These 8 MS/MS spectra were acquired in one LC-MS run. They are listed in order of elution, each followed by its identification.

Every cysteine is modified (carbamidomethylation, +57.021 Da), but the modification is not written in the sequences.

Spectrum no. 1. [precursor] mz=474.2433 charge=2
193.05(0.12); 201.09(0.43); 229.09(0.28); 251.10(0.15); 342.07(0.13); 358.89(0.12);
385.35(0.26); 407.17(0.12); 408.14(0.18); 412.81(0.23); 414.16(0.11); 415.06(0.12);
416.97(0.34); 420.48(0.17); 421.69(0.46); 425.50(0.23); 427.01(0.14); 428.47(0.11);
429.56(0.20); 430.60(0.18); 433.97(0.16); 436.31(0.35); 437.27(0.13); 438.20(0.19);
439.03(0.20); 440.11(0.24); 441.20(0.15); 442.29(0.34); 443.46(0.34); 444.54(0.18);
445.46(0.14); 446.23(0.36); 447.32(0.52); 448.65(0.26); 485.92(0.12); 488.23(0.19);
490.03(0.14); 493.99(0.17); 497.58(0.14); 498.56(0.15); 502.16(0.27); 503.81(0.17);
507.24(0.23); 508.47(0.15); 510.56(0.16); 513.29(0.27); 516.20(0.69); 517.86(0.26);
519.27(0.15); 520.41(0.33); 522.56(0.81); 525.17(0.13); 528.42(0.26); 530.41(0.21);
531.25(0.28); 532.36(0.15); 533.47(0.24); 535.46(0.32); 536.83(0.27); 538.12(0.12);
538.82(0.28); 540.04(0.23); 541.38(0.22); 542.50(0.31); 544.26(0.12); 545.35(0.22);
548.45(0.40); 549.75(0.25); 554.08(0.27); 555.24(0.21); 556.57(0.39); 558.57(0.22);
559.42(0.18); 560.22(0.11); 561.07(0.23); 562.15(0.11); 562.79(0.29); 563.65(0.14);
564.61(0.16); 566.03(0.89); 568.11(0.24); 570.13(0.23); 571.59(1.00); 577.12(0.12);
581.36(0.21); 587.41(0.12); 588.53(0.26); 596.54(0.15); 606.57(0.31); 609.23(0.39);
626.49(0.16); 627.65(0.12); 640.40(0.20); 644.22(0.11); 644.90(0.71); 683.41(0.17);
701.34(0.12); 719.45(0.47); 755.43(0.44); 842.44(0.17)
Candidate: DIIRQESS
Probability: 90%
Fragment matches:
193.05 y(2)
201.09 a(2)
229.09 b(2)
416.97 y(7) 2+
606.57 y(5)
626.49 b(5)
719.45 y(6)
755.43 b(6)
842.44 b(7)

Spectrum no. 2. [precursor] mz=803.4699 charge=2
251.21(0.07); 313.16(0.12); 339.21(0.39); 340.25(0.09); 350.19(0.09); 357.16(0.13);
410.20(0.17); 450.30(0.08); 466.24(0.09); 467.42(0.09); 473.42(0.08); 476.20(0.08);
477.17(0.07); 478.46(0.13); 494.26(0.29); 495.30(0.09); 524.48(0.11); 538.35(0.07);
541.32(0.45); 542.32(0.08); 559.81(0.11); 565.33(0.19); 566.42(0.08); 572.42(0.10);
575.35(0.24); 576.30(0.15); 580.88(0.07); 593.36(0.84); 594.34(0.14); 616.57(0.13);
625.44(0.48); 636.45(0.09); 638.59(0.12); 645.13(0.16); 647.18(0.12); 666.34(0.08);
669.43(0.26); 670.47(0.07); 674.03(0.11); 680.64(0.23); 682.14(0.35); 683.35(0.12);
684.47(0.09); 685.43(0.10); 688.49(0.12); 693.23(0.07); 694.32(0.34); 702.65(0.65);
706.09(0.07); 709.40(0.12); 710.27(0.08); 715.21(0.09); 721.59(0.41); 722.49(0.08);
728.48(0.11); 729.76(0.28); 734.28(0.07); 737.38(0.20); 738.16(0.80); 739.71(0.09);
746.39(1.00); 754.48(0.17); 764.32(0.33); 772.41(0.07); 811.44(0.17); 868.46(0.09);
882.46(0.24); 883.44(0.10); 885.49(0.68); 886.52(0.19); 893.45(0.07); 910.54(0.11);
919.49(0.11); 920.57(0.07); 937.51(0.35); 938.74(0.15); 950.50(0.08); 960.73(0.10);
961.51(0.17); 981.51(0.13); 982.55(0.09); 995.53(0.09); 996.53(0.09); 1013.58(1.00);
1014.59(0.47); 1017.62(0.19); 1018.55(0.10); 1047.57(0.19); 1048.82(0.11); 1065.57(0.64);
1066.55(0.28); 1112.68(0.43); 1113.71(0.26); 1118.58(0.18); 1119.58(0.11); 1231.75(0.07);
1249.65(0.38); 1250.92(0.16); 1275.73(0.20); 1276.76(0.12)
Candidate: DKIHVKSEKPLQAL
Probability: 99%
Fragment matches:
313.16 y(3)-H2O
339.21 b(3)-H2O
357.16 b(3)
466.24 a(4)
476.20 b(4)-H2O
494.26 b(4)
495.30 b(4) M+1
541.32 y(5)
542.32 y(5) M+1
565.33 a(5)
575.35 b(5)-H2O
593.36 b(5)
594.34 b(5) M+1
625.44 y(11) 2+
669.43 y(6)
670.47 y(6) M+1
682.14 y(12) 2+
702.65 b(12) 2+
721.59 b(6)
722.49 b(6) M+1
738.16 b(13) 2+
746.39 y(13) 2+
868.46 y(8)-NH3
885.49 y(8)
886.52 y(8) M+1
919.49 b(8)-H2O
937.51 b(8)
995.53 y(9)-H2O
1013.58 y(9)
1014.59 y(9) M+1
1047.57 b(9)-H2O
1065.57 b(9)
1066.55 b(9) M+1
1112.68 y(10)
1113.71 y(10) M+1
1231.75 y(11)-H2O
1249.65 y(11)
1275.73 b(11)
1276.76 b(11) M+1

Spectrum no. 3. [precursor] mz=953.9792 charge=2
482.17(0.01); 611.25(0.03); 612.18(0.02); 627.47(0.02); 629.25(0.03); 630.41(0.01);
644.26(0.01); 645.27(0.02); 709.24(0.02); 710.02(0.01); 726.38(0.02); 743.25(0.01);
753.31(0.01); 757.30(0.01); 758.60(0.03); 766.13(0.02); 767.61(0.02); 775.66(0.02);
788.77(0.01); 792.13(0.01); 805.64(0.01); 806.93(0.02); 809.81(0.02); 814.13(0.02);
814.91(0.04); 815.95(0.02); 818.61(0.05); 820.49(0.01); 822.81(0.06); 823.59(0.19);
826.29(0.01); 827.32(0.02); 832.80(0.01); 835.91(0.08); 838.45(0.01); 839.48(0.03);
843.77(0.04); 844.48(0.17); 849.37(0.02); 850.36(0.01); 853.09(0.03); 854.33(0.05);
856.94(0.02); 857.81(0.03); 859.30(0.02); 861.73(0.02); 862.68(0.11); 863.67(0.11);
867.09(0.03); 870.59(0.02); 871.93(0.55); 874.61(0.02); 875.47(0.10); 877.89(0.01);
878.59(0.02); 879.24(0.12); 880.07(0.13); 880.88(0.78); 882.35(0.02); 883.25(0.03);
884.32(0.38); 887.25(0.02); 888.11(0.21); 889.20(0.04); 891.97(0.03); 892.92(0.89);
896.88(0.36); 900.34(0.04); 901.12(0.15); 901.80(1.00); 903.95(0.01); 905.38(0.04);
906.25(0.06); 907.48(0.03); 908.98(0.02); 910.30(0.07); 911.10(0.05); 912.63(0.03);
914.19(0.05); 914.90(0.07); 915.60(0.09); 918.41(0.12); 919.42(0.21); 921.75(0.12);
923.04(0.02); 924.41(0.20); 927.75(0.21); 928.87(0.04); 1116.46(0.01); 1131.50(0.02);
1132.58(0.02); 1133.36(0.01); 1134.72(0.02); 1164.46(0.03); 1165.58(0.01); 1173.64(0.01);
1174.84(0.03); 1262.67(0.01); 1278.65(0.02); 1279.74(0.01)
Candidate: DRNNENGYAVSVGRIRS
Probability: 99%
Fragment matches:
611.25 b(5)-H2O
629.25 b(5)
630.41 b(5) M+1
823.59 b(15) 2+
896.88 y(16) 2+
901.80 b(16) 2+

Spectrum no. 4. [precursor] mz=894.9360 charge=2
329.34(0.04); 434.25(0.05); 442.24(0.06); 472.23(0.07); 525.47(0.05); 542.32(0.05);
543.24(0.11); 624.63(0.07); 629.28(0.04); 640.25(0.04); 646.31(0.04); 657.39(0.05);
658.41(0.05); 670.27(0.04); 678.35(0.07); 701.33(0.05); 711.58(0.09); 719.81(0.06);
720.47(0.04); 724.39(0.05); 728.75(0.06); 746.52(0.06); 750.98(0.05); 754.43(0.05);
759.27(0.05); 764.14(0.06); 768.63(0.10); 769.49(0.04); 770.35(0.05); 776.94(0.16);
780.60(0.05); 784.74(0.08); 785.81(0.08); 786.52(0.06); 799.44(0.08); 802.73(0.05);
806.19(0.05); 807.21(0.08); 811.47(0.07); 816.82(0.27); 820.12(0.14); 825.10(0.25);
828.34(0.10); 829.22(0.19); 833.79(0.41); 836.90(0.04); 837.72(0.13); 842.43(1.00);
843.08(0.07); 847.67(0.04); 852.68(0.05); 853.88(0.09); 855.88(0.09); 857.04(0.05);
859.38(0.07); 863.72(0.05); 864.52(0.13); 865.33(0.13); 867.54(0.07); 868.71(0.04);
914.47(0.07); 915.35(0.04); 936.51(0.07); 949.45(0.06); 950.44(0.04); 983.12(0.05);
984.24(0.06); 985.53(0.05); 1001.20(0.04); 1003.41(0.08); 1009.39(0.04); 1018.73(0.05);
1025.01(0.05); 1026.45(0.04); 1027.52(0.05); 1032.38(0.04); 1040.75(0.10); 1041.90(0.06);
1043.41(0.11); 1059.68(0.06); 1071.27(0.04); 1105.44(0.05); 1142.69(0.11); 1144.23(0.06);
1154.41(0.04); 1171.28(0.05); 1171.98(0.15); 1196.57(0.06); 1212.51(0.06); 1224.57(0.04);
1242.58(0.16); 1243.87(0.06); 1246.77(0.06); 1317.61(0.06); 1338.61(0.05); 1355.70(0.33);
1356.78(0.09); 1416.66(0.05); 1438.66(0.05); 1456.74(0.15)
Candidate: DEKVANEQEQALTNLS
Probability: 99%
Fragment matches:
434.25 y(4)
472.23 b(4)
543.24 b(5)
629.28 a(6)
640.25 b(6)-NH3
657.39 b(6)
746.52 y(7)
837.72 y(15) 2+
842.43 b(15) 2+
914.47 b(8)
915.35 b(8) M+1
985.53 y(9)-H2O
1026.45 b(9)-NH3
1043.41 b(9)
1224.57 b(11)-H2O
1242.58 b(11)
1317.61 y(12)
1338.61 b(12)-NH3
1355.70 b(12)
1356.78 b(12) M+1
1416.66 y(13)
1438.66 b(13)-H2O
1456.74 b(13)

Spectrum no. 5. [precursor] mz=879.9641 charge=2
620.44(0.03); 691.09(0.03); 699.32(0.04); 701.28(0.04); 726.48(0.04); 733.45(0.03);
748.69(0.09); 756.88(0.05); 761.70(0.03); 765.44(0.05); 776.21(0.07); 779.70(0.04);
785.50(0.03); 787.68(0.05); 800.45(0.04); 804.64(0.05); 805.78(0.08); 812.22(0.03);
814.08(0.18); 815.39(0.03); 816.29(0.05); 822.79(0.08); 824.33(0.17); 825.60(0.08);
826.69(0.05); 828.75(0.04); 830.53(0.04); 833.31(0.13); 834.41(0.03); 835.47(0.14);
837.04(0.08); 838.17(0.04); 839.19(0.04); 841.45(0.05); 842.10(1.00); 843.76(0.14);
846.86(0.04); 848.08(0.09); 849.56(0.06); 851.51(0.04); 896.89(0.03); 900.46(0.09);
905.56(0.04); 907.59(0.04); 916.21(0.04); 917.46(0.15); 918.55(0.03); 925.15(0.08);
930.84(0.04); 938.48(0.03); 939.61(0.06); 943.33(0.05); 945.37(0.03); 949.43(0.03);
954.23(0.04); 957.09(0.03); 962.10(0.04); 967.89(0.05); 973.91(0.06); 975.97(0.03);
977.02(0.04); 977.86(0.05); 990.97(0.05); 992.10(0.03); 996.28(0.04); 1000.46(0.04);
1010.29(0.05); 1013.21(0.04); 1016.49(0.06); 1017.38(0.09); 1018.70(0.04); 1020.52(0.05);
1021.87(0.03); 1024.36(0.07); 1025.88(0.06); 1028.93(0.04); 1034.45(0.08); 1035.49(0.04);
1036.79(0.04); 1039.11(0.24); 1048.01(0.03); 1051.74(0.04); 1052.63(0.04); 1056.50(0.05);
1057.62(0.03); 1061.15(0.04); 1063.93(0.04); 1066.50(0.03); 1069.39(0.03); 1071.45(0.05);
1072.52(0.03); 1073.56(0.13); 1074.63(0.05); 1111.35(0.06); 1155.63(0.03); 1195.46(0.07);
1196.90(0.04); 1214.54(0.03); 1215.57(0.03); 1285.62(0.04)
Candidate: DLIESKRPPGLFAAMN
Probability: 99%
Fragment matches:
748.69 b(14) 2+
822.79 y(15) 2+
824.33 b(7)-H2O
825.60 b(7)-NH3
826.69 b(7)-NH3 M+1
842.10 b(7)
900.46 y(9)-NH3
917.46 y(9)
918.55 y(9) M+1
939.61 b(8)
1073.56 y(10)
1074.63 y(10) M+1

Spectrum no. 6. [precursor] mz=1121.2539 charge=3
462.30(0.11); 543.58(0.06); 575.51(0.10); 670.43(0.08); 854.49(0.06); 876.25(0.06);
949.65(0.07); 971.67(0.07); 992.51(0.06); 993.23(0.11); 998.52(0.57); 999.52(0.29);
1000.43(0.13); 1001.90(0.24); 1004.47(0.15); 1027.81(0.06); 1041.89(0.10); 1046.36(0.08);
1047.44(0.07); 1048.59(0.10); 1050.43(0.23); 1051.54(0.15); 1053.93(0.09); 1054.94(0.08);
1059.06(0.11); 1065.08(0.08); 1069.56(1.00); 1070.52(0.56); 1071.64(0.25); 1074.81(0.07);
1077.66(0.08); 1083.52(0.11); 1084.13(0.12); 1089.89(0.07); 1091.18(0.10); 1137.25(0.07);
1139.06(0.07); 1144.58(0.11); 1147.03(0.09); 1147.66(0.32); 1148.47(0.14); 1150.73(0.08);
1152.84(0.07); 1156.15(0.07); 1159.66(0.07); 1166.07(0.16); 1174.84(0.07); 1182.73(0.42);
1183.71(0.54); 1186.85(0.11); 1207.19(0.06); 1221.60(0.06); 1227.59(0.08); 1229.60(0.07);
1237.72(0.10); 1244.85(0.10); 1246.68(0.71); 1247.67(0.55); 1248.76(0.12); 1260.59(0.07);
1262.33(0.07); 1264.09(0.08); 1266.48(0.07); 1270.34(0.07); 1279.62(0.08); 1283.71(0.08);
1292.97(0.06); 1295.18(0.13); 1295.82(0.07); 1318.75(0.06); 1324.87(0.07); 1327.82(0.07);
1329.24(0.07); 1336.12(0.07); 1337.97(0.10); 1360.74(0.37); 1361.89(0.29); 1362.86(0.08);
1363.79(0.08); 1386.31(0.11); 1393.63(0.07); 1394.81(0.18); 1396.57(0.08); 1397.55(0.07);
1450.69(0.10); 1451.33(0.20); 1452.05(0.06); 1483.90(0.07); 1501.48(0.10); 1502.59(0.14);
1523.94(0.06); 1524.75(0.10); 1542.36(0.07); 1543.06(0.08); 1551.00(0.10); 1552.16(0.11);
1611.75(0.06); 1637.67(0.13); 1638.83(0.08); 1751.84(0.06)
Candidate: DVIWRQSIAPETSQLNYNPVTNFIITVDK
Probability: 99%
Fragment matches:
462.30 y(4)
575.51 y(10) 2+ or y(5)
949.65 y(8)
992.51 b(17)-H2O 2+
998.52 b(8)
999.52 b(8) M+1
1001.90 b(17) 2+
1069.56 b(9)
1070.52 b(9) M+1
1147.03 y(20) 2+
1182.73 y(21) 2+
1207.19 b(21) 2+
1246.68 y(11)
1247.67 y(11) M+1
1264.09 b(22) 2+
1337.97 b(23) 2+ or y(24)-H2O 2+
1360.74 y(12)
1361.89 y(12) M+1
1396.57 b(12)
1397.55 b(12) M+1
1450.69 b(25) 2+
1501.48 b(26) 2+
1551.00 b(27) 2+
1611.75 b(14)

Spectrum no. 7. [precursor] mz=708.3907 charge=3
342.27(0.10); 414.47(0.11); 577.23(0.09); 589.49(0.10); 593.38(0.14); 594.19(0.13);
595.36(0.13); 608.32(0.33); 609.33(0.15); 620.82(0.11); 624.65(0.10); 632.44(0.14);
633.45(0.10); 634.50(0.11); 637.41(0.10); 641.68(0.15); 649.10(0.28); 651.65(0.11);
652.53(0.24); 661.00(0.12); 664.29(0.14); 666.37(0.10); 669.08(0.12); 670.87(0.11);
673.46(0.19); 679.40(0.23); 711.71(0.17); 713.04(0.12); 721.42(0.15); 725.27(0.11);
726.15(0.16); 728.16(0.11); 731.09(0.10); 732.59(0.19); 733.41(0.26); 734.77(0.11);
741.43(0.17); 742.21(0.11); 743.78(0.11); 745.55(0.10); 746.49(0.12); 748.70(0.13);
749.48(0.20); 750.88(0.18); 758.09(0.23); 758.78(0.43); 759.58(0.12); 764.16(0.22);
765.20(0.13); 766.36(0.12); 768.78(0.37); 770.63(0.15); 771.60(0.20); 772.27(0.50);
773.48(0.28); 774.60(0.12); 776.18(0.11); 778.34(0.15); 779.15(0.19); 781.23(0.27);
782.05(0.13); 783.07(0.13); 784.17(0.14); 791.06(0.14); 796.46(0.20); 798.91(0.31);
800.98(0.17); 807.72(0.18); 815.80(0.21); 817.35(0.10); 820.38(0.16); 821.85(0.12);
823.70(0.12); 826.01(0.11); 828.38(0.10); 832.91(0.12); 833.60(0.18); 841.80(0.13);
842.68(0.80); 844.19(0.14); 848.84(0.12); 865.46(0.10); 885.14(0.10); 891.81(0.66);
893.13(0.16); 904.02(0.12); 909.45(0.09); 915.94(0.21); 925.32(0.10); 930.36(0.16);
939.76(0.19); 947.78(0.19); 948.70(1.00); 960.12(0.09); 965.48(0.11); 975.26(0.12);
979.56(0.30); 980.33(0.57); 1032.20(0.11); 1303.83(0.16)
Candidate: DILVSIIDHEPAIVWQKF
Probability: 99%
Fragment matches:
342.27 b(3)
608.32 y(4)
609.33 y(4) M+1
652.53 b(12) 2+
758.78 b(14) 2+
798.91 y(13) 2+
820.38 y(6)
891.81 y(15) 2+
979.56 b(17) 2+
1303.83 b(12)

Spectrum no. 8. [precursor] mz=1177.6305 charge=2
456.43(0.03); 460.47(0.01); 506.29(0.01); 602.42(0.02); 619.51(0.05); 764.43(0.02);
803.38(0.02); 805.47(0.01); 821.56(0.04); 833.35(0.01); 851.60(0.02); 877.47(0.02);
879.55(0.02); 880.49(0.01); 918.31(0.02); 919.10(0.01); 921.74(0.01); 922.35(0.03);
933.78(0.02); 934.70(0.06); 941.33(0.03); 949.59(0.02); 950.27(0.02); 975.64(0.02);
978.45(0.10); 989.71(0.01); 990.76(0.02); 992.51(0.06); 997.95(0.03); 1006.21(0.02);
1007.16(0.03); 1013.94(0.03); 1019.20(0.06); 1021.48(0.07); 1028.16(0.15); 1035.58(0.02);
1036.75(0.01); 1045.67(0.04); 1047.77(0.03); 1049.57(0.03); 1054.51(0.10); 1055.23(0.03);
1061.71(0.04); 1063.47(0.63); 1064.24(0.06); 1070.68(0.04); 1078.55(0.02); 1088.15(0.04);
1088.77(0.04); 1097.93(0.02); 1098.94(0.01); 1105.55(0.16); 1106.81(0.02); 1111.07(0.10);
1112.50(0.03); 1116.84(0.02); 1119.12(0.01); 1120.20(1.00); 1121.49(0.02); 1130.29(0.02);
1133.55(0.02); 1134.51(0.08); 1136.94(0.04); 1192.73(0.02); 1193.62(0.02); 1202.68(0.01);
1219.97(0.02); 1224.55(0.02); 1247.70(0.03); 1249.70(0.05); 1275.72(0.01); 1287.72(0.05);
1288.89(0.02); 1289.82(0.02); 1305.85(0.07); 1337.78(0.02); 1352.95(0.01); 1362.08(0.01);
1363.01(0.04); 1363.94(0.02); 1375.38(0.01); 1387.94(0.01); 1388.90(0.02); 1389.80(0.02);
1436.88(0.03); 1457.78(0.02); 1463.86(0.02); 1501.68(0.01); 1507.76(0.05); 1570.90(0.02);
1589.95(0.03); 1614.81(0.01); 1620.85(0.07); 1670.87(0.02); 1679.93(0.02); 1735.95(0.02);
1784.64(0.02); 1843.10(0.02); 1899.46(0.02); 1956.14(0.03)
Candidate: DIINYPYLLSLGTSEYIVALP
Probability: 90%
Fragment matches:
456.43 b(4)
619.51 b(5)
1049.57 y(10)
1088.77 b(9)-NH3
1105.55 b(9)
1249.70 y(12)
1287.72 b(11)-H2O
1305.85 b(11)
1463.86 b(13)
1620.85 y(15)-H2O
1956.14 b(17)

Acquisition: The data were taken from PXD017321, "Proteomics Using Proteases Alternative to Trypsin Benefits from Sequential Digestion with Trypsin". Sample organism: Schizosaccharomyces pombe OY26. Cells lysed in RIPA with protease inhibitors, short in-gel run on 4-12% Bis-Tris gel, reduction/alkylation, in-gel digestion (AspN or GluC, 16 h), C18 StageTip desalting; nanoLC C18 110 min gradient, Orbitrap Elite, top-20 CID in ion trap. Digestion of the proteins employed Asp-N. Acquisition: CID on LTQ Orbitrap Elite. Fragments were measured at unit resolution, so match them within 0.5 m/z.